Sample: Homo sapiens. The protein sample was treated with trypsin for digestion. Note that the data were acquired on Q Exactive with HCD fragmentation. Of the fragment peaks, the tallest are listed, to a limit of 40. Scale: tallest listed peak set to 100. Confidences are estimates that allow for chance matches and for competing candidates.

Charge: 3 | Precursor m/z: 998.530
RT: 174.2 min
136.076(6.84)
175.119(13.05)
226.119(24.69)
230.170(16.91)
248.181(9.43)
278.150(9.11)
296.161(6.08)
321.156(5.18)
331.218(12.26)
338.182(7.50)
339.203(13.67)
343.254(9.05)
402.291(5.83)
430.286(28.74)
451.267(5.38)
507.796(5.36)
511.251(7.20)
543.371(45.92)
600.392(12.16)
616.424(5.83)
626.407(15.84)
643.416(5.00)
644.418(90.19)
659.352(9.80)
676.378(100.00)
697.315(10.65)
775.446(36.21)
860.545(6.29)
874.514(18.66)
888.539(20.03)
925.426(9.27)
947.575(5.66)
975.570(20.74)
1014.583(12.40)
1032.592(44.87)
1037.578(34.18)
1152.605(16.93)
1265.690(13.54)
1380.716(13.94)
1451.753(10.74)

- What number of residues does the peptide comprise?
  It contains 25 residues.

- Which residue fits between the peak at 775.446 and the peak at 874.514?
  The distance between the peaks is 99.068, which fits the residue mass of valine (V), 99.068.

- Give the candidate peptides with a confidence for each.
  {"[+229.1629]-TVLTPFSGPPTSQADLDYVVPQIYR": 0.99}

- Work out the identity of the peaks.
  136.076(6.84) imm(Y)
175.119(13.05) y1
226.119(24.69) internal PQ
230.170(16.91) intact tag
248.181(9.43) none
278.150(9.11) internal PPT-H2O
296.161(6.08) internal PPT
321.156(5.18) y2-NH3
331.218(12.26) b1
338.182(7.50) y2
339.203(13.67) internal PQI
343.254(9.05) none
402.291(5.83) a2
430.286(28.74) b2
451.267(5.38) y3
507.796(5.36) none
511.251(7.20) internal PPTSQ
543.371(45.92) b3
600.392(12.16) none
616.424(5.83) a4
626.407(15.84) b4-H2O
643.416(5.00) none
644.418(90.19) b4
659.352(9.80) y5-NH3
676.378(100.00) y5
697.315(10.65) none
775.446(36.21) y6
860.545(6.29) a6
874.514(18.66) y7
888.539(20.03) b6
925.426(9.27) none
947.575(5.66) a7
975.570(20.74) b7
1014.583(12.40) b8-H2O
1032.592(44.87) b8
1037.578(34.18) y8
1152.605(16.93) y9
1265.690(13.54) y10
1380.716(13.94) y11
1451.753(10.74) y12

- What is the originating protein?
  GPI ethanolamine phosphate transferase 3, catalytic subunit (PIGO, Q8TEQ8), residues 778 to 802.

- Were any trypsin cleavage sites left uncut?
  The peptide contains none.